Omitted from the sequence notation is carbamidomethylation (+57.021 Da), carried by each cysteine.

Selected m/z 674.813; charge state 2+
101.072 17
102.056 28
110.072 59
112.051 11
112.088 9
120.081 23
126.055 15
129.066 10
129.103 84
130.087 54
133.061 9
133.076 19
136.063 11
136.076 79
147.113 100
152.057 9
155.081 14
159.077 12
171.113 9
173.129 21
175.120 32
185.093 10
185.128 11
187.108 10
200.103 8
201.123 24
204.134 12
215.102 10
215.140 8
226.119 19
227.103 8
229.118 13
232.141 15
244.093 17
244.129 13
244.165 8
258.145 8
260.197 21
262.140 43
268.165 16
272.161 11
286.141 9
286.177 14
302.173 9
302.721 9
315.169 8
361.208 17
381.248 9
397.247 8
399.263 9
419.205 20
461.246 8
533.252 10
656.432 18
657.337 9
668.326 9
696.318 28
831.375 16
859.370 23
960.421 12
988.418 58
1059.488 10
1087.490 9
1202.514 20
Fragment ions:
- immonium E, 102.056
- immonium R-NH3, 112.088
- immonium F, 120.081
- y1-H2O, 129.103
- y1-NH3, 130.087
- immonium Y, 136.076
- y1, 147.113
- y2-H2O, 244.129
- y2, 262.140
- y3, 361.208
- b3, 419.205
- b4, 533.252
- b5, 696.318
- a6, 831.375
- b6, 859.370
- a7, 960.421
- b7, 988.418
- a8, 1059.488
- b8, 1087.490
- b9, 1202.514
First choice: RFDNYYEVDK
Conf.: 0.99
Modified residues: none
Chemical formula: C61H85N15O20
Cleavages seen: 7 of 9
Protein's organism: Caenorhabditis elegans
Neutral mass: 1347.611 Da
Order taken from the database: R1-D3

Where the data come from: The study covers Caenorhabditis elegans and Homo sapiens. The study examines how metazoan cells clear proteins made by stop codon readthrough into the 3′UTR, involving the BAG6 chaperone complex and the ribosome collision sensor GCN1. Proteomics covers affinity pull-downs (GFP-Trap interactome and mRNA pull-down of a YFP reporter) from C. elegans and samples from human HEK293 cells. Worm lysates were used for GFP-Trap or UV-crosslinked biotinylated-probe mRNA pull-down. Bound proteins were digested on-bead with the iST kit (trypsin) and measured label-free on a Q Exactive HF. The protein sample was treated with trypsin for digestion. Instrument: Q Exactive HF, HCD.